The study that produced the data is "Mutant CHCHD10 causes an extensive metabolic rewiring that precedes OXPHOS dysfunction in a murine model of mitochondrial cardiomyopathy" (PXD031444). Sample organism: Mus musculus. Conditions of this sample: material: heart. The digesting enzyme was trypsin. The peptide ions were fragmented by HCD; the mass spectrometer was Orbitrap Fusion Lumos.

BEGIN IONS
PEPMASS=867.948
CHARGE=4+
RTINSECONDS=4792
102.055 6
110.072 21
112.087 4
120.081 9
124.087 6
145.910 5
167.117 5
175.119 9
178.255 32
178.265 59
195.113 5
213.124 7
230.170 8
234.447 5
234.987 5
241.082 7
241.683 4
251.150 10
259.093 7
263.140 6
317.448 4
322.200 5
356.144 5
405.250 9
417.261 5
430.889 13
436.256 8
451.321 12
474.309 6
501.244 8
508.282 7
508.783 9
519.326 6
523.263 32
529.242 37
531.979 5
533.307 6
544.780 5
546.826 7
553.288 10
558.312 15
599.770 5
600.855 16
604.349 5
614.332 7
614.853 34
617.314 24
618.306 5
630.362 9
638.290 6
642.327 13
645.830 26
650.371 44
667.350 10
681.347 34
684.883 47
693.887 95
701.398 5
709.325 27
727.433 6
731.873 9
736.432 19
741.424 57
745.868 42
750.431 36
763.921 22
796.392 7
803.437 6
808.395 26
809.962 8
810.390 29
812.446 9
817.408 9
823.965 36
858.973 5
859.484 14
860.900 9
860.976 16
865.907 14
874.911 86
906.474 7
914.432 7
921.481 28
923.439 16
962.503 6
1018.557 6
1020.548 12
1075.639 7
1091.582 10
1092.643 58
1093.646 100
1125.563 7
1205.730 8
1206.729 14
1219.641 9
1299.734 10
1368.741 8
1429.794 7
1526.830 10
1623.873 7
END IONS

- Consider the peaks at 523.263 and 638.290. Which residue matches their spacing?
  The gap is 115.027, which matches aspartate (D), residue mass 115.027.

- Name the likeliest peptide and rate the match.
  [TMTpro]-RGGGGSGGGGTQGAEEEPPPPLQAVLVADSFNR
Estimated probability: 0.90

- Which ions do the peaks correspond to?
  874.911 b_17 2+ | 745.868 b_15 2+ | 681.347 b_14 2+ | 523.263 y_4 | 810.390 b_16 2+ | 921.481 y_8 | 709.325 y_6 | 645.830 b_13 2+ | 808.395 y_7 | 617.314 b_12 2+ | 763.921 y_14 2+ | 923.439 b_18 2+ | 860.976 y_16 2+ | 865.907 b_17-H2O 2+ | 1020.548 y_9 | 1526.830 y_14 | 1091.582 y_10 | 553.288 b_11 2+ | 812.446 y_15 2+ | 630.362 PPPPLQ internal | 1219.641 y_11 | 120.081 Imm-F | 405.250 PPPL internal | 175.119 y_1 | 436.256 PPLQ internal | 1623.873 y_15 | 1125.563 b_22 2+ | 1429.794 y_13 | 914.432 b_18-H2O 2+ | 803.437 y_15-H2O 2+ | 638.290 y_5 | 533.307 PPPLQ internal | 102.055 Imm-E | 604.349 PPPLQA internal | 356.144 EEP internal | 112.087 Imm-R-NH3

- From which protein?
  Translation initiation factor eIF2B subunit epsilon (Eif2b5, Q8CHW4), residues 18 to 50.

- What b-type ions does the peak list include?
  b11, b12, b13, b14, b15, b16, b17, b18 and b22.

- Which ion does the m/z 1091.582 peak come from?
  The identity of the m/z 1091.582 peak is y_10: the last 10 residues (AVLVADSFNR), charge 1+.

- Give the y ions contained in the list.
  y1, y4, y5, y6, y7, y8, y9, y10, y11, y13, y14, y15 and y16.